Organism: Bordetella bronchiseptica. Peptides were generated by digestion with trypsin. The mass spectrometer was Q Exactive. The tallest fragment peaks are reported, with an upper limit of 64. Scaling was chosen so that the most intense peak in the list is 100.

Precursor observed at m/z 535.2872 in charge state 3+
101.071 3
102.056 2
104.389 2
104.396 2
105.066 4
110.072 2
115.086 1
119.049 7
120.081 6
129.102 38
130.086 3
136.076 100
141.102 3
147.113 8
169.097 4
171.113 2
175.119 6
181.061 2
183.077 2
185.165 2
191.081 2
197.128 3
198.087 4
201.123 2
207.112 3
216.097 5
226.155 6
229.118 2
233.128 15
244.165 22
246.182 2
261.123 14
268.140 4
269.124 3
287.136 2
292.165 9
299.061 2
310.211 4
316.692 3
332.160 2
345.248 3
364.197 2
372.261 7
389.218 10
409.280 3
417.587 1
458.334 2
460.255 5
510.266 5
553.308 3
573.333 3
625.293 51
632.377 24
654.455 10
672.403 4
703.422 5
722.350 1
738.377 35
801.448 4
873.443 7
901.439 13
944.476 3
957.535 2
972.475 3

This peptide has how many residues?
13 amino acid residues.

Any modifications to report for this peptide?
Yes, list cyclisation to pyroglutamate on the N-terminus.

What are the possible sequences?
(-17.03)-QRLEDLYAPYKPK (very high, 99%)

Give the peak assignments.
{"immonium Q": 101.071, "immonium E": 102.056, "y1-18": 129.102, "y1-17": 130.086, "immonium Y": 136.076, "int(AP-28)": 141.102, "y1": 147.113, "int(AP)": 169.097, "int(DL-28)": 201.123, "y2-18": 226.155, "int(DL)": 229.118, "int(PY-28)": 233.128, "y2": 244.165, "int(PY)": 261.123, "b2": 268.140, "int(YK)": 292.165, "y5^2": 316.692, "int(YAP)": 332.160, "b3-17": 364.197, "y3": 372.261, "int(PYK)": 389.218, "int(APYK)": 460.255, "b4": 510.266, "b5": 625.293, "y5": 632.377, "b6": 738.377, "a7": 873.443, "b7": 901.439, "a8": 944.476, "b8": 972.475}
Probable second peptide in the scan: LGVEVIAVDR [z=2] - b2 171.113, y1 175.119, y5 573.333, y6 672.403, y7 801.448, y9 957.535